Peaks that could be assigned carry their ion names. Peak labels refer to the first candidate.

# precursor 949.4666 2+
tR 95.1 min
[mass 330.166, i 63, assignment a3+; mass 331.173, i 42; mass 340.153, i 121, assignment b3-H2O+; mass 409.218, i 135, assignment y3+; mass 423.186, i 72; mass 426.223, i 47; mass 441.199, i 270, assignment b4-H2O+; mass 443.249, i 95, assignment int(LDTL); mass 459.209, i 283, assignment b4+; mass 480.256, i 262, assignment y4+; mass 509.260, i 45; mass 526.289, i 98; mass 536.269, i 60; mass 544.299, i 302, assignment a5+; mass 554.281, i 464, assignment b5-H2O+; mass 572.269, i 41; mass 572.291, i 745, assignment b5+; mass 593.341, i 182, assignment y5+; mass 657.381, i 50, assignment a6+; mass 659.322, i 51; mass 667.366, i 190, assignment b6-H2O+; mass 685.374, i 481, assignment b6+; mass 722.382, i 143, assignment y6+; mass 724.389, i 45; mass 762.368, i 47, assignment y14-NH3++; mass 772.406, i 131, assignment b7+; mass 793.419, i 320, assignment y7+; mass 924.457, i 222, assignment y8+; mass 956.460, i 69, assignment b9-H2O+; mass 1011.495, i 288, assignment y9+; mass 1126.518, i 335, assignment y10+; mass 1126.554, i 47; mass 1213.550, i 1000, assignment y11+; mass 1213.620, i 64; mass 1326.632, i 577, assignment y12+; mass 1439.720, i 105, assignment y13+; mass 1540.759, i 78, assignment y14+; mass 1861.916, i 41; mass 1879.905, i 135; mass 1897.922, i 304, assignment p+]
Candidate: ELDTLISDSMAELAAYR (confidence 0.99)
Chemical formula: C81H132N20O30S
Intensity explained: 90%
Bonds covered: 12 of 16
Protein: Apolipoprotein Eb (apoeb, A0A8D0A7W0)
Neutral mass: 1896.919 Da
Order taken from the database: E1-D3, A15-R17

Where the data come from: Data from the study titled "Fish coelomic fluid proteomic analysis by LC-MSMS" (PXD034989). Enzyme: trypsin. The instrument used was timsTOF Pro.